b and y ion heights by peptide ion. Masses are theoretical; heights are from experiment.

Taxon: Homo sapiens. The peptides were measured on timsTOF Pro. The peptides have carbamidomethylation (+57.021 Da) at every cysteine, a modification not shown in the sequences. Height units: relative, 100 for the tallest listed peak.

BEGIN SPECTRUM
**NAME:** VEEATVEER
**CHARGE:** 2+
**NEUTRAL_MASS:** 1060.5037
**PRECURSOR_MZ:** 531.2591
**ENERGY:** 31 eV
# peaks
229.12 [27] b2
433.20 [22] y3
530.25 [19] b5
532.27 [19] y4
633.32 [42] y5
704.36 [56] y6
833.40 [100] y7
962.44 [20] y8
END SPECTRUM

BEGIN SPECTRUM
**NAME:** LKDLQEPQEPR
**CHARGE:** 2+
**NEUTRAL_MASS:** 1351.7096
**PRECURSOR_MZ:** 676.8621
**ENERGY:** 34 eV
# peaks
357.21 [33] b3
470.30 [70] b4
598.36 [50] b5
626.33 [82] y5
727.40 [36] b6
755.37 [56] y6
883.43 [57] y7
952.51 [62] b8
996.51 [70] y8
1111.54 [100] y9
END SPECTRUM

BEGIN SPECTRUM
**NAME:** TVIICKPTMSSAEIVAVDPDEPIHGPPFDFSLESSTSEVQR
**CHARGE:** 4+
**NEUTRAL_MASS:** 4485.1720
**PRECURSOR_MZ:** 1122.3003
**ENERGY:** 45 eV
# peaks
427.29 [20] b4
531.29 [36] y4
587.32 [33] b5
709.85 [93] b13^2+
715.42 [29] b6
719.37 [28] y6
766.40 [70] b14^2+
806.40 [33] y7
815.93 [80] b15^2+
851.45 [100] b16^2+
893.43 [33] y8
900.98 [66] b17^2+
1022.47 [14] y9
1044.56 [36] b9
1064.54 [12] b20^2+
1115.54 [53] y20^2+
1131.59 [22] b10
1222.59 [33] y11
1237.58 [44] y22^2+
1286.10 [44] y23^2+
1289.66 [5] b12
1343.62 [36] y24^2+
1393.15 [33] y25^2+
1418.70 [34] b13
1428.67 [66] y26^2+
1478.20 [57] y27^2+
END SPECTRUM

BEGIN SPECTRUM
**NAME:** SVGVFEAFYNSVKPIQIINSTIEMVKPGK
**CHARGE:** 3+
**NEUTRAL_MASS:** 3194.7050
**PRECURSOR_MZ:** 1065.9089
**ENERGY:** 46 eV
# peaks
301.19 [44] y3
343.20 [100] b4
429.28 [65] y4
619.31 [41] b6
690.35 [41] b7
788.43 [39] y7
837.41 [49] b8
940.50 [51] b17^2+
998.09 [6] y18^2+
1000.48 [54] b9
1002.57 [31] y9
1041.60 [80] y19^2+
1098.62 [65] y20^2+
1180.16 [28] y21^2+
1201.55 [30] b11
1203.64 [6] y11
1204.65 [62] b22^2+
1253.69 [59] y22^2+
1353.73 [37] y24^2+
1427.26 [53] y25^2+
1428.72 [41] b13
1505.31 [27] y27^2+
END SPECTRUM

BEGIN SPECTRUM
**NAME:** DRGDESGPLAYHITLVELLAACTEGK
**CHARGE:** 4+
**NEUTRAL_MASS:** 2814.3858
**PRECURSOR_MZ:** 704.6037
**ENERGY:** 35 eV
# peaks
333.15 [40] y6^2+
434.22 [36] y4
594.26 [39] y5
649.79 [57] b12^2+
660.26 [47] b6
665.29 [40] y6
706.33 [26] b13^2+
717.28 [47] b7
736.33 [46] y7
756.86 [62] b14^2+
813.40 [100] b15^2+
814.33 [22] b8
849.41 [14] y8
862.93 [39] b16^2+
927.42 [27] b9
927.46 [42] b17^2+
962.50 [36] y9
984.00 [26] b18^2+
998.45 [26] b10
1078.57 [42] y20^2+
1122.09 [32] y21^2+
1161.52 [26] b11
1298.58 [25] b12
1350.69 [25] y25^2+
END SPECTRUM

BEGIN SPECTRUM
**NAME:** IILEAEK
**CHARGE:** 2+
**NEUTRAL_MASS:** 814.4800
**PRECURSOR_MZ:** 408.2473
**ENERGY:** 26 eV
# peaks
276.16 [72] y2
347.19 [100] y3
476.24 [40] y4
589.32 [59] y5
702.40 [75] y6
END SPECTRUM

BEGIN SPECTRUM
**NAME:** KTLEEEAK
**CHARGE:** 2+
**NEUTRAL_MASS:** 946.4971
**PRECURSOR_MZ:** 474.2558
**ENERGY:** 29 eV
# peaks
218.15 [58] y2
230.15 [34] b2
343.23 [47] b3
347.19 [70] y3
476.24 [21] y4
601.32 [26] b5
605.28 [47] y5
718.36 [29] y6
730.36 [33] b6
801.40 [51] b7
819.41 [100] y7
END SPECTRUM

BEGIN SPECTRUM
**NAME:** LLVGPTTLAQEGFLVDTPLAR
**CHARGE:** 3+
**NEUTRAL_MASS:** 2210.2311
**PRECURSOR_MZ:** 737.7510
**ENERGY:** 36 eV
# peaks
456.29 [48] y4
557.34 [42] y5
672.37 [100] y6
673.36 [61] y12^2+
771.44 [52] y7
795.50 [57] b8
884.52 [47] y8
1327.73 [8] b13
END SPECTRUM

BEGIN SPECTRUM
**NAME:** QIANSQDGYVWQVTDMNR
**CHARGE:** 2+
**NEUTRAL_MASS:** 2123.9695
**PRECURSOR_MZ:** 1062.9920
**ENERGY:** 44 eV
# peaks
242.15 [83] b2
289.16 [90] y2
427.23 [35] b4
535.23 [77] y4
636.28 [54] y5
642.32 [88] b6
735.35 [55] y6
757.35 [47] b7
863.40 [50] y7
1049.48 [58] y8
1076.50 [51] b10
1148.55 [66] y9
1262.58 [53] b11
1311.61 [100] y10
1483.66 [34] y12
END SPECTRUM